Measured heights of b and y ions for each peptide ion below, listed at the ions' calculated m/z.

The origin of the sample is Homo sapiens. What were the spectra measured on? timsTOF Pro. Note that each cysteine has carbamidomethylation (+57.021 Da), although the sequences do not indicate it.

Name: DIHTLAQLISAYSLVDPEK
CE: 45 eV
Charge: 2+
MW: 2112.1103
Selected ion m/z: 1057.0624
n|m/e|norm. int.|Annotation
1|366.177|72|b3
2|373.208|86|y3
3|467.225|100|b4
4|488.235|65|y4
5|580.309|82|b5
6|587.304|53|y5
7|651.346|62|b6
8|700.388|57|y6
9|779.405|32|b7
10|787.420|54|y7
11|892.489|48|b8
12|950.483|58|y8
13|1005.573|55|b9
14|1092.605|65|b10
15|1108.552|32|y10
16|1221.636|55|y11
17|1646.900|42|y15

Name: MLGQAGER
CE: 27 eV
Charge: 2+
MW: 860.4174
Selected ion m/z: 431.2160
n|m/e|norm. int.|Annotation
1|245.132|45|b2
2|361.183|57|y3
3|432.220|27|y4
4|560.279|17|y5
5|617.300|100|y6
6|687.313|23|b7
7|730.384|43|y7

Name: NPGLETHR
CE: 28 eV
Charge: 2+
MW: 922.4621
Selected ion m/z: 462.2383
n|m/e|norm. int.|Annotation
1|269.124|74|b3
2|413.226|89|y3
3|542.268|100|y4
4|655.352|76|y5
5|712.374|46|y6

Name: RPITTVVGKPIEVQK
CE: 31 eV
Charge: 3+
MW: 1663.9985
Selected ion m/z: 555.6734
n|m/e|norm. int.|Annotation
1|275.171|79|y2
2|374.240|61|y3
3|503.282|49|y4
4|525.327|61|b10 2+
5|569.341|59|b5
6|616.366|37|y5
7|668.409|100|b6
8|713.419|88|y6
9|767.477|14|b7
10|824.499|72|b8
11|841.514|71|y7
12|898.536|31|y8
13|952.594|27|b9

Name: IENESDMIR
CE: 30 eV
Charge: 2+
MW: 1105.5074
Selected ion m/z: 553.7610
n|m/e|norm. int.|Annotation
1|357.177|57|b3
2|419.243|46|y3
3|486.219|52|b4
4|534.270|50|y4
5|621.302|100|y5
6|750.345|84|y6
7|864.388|64|y7
8|993.431|94|y8

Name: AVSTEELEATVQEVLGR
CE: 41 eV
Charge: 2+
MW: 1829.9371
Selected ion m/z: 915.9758
n|m/e|norm. int.|Annotation
1|345.224|100|y3
2|488.235|46|b5
3|573.336|39|y5
4|617.278|63|b6
5|701.394|77|y6
6|730.362|60|b7
7|800.462|53|y7
8|859.404|43|b8
9|901.510|45|y8
10|930.441|17|b9
11|972.547|55|y9
12|1101.590|47|y10
13|1258.616|43|b12
14|1343.717|25|y12
15|1472.759|6|y13
16|1599.811|52|b15

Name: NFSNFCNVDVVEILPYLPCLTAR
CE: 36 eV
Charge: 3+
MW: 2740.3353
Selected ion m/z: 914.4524
n|m/e|norm. int.|Annotation
1|349.151|47|b3
2|460.288|37|y4
3|545.789|75|y9 2+
4|602.331|16|y10 2+
5|610.262|32|b5
6|717.371|44|y6
7|770.293|52|b6
8|830.455|30|y7
9|884.336|41|b7
10|993.519|26|y8
11|1090.571|100|y9
12|1197.499|37|b10
13|1203.655|14|y10
14|1296.568|28|b11
15|1425.610|41|b12
16|1538.694|23|b13

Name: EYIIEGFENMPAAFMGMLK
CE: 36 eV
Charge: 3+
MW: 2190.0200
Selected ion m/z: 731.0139
n|m/e|norm. int.|Annotation
1|293.113|50|b2
2|391.237|30|y3
3|406.197|54|b3
4|483.251|100|y9 2+
5|579.299|31|y5
6|648.324|37|b5
7|726.368|27|y6
8|797.405|42|y7
9|868.442|44|y8
10|965.495|42|y9
11|981.456|20|b8
12|1226.540|14|b10

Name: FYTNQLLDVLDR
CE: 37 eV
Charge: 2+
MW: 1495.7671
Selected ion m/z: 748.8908
n|m/e|norm. int.|Annotation
1|311.139|71|b2
2|403.230|30|y3
3|412.187|84|b3
4|502.298|68|y4
5|617.325|51|y5
6|654.288|67|b5
7|730.409|65|y6
8|843.493|100|y7
9|971.552|44|y8
10|1085.595|22|y9
11|1186.643|56|y10

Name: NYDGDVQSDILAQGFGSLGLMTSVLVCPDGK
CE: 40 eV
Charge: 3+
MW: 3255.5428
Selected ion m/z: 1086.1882
n|m/e|norm. int.|Annotation
1|278.114|100|b2
2|319.161|33|y3
3|416.214|29|y4
4|450.162|30|b4
5|565.189|28|b5
6|576.245|44|y5
7|664.257|36|b6
8|675.313|37|y6
9|745.391|8|y14 2+
10|788.397|57|y7
11|792.316|29|b7
12|887.466|36|y8
13|974.498|18|y9
14|983.492|34|y19 2+
15|994.375|15|b9
16|1019.011|38|y20 2+
17|1075.545|18|y10
18|1075.553|24|y21 2+
19|1107.459|43|b10
20|1206.586|4|y11
21|1220.543|23|b11
22|1233.124|28|y24 2+
23|1291.580|6|b12
24|1297.154|42|y25 2+
25|1376.691|19|y13
26|1419.639|15|b13
27|1489.775|35|y14

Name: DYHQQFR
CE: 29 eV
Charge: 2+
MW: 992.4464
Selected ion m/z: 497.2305
n|m/e|norm. int.|Annotation
1|416.156|100|b3
2|450.246|38|y3
3|544.215|51|b4
4|578.305|37|y4
5|715.363|19|y5

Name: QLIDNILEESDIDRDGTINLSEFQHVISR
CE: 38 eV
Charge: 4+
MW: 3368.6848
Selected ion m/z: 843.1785
n|m/e|norm. int.|Annotation
1|355.234|7|b3
2|474.303|65|y4
3|508.270|100|y8 2+
4|551.786|94|y9 2+
5|611.362|81|y5
6|697.388|34|b6
7|739.421|26|y6
8|858.439|62|y15 2+
9|885.431|56|b15 2+
10|886.489|17|y7
11|936.490|83|y16 2+
12|939.515|55|b8
13|1015.532|46|y8
14|1102.564|69|y9
15|1151.575|80|y20 2+
16|1216.096|53|y21 2+
17|1329.691|40|y11
18|1337.159|45|y23 2+

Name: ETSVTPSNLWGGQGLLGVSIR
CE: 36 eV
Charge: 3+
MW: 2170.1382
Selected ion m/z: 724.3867
n|m/e|norm. int.|Annotation
1|288.203|42|y2
2|318.130|28|b3
3|375.235|26|y3
4|474.303|18|y4
5|518.246|23|b5
6|531.325|100|y5
7|615.298|18|b6
8|644.409|98|y6
9|757.493|22|y7
10|814.515|35|y8
11|816.373|35|b8
12|827.457|4|y16 2+
13|877.981|37|y17 2+
14|929.457|46|b9
15|942.573|19|y9
16|999.595|16|y10
17|1056.616|36|y11
18|1172.558|35|b11
19|1242.695|25|y12